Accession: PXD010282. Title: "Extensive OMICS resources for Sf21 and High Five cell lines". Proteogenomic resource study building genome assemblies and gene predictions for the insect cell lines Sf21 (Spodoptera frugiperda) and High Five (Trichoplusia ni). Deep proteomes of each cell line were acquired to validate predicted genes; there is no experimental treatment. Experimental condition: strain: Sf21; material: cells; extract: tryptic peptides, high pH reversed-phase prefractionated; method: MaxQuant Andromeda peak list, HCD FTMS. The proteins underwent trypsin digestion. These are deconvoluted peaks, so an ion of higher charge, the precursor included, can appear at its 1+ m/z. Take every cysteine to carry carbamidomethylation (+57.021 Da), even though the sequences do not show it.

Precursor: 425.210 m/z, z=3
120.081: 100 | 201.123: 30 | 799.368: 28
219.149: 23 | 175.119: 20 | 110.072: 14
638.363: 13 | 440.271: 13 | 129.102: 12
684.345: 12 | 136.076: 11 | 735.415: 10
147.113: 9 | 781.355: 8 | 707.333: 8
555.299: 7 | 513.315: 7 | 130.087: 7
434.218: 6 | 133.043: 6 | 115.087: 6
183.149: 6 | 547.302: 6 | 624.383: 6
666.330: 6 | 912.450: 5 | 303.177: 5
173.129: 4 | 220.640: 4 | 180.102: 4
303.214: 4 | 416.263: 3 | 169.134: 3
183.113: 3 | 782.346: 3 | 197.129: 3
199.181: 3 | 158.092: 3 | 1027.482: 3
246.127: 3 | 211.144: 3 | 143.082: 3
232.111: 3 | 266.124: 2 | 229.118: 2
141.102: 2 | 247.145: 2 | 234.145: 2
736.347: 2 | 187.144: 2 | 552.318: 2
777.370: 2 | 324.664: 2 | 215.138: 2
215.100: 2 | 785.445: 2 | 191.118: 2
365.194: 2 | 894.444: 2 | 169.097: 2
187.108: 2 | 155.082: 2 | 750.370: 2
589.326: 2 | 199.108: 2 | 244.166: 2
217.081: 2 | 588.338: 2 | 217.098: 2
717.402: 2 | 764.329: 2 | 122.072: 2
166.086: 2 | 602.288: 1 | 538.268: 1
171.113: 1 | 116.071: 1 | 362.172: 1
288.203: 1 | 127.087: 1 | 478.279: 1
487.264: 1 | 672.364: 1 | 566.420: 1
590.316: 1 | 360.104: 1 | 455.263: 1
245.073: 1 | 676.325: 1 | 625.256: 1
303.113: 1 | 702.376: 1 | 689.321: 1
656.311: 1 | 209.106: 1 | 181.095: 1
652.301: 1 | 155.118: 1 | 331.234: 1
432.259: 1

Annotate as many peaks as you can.
| m/z | ion |
|---|---|
| 175.119 | y1+ |
| 303.214 | y2+ |
| 440.271 | y3+ |
| 220.640 | y3++ |
| 555.299 | y4+ |
| 684.345 | y5+ |
| 799.368 | y6+ |
| 912.450 | y7+ |
| 1027.482 | y8+ |
| 247.145 | b2+ |
| 362.172 | b3+ |
| 158.092 | y1-NH3+ |
| 538.268 | y4-NH3+ |
| 666.330 | y5-H2O+ |
| 781.355 | y6-H2O+ |
| 782.346 | y6-NH3+ |
| 894.444 | y7-H2O+ |
| 219.149 | a2+ |
| 201.123 | DL-CO internal |
| 229.118 | DL internal |
| 360.104 | N(deam)ED internal |
| 110.072 | imm(H) |
| 120.081 | imm(F) |

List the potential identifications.
FVDLN(deam)EDHKR (99%)

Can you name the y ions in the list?
y1, y2, y3, y4, y5, y6, y7 and y8.